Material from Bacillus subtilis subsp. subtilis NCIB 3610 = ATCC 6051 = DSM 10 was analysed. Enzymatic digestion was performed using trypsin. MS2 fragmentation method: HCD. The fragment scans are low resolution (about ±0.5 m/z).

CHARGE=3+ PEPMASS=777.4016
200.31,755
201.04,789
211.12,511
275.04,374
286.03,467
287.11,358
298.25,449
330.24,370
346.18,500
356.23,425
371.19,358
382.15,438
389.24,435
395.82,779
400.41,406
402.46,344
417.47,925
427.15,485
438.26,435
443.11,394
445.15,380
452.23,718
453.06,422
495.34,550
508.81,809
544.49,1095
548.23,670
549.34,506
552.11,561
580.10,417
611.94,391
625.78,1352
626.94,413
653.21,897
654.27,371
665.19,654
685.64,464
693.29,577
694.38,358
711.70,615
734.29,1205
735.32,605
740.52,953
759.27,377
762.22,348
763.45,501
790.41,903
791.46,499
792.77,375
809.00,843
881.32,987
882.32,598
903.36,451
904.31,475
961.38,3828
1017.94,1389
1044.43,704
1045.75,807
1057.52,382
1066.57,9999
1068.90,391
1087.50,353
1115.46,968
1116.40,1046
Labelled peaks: {"548.23": "y4", "734.29": "y5", "881.32": "y6", "1044.43": "y7", "1115.46": "y8", "961.38": "y15^2", "1017.94": "y16^2", "495.34": "b9^2", "790.41": "b14-NH3^2 or b14-H2O^2", "735.32": "y5 M+1", "882.32": "y6 M+1"}
Top candidate: AQPISFAHHLLAYFWMLER
Confidence in the match: secure
Modifications: none | Elemental formula: C112H160N28O25S | Monoisotopic mass: 2329.1830 Da | Mass error: -0.0 ppm | Backbone bonds with an ion: 8 of 18 | Protein's organism: Bacillus subtilis | Neutral mass: 2329.183 Da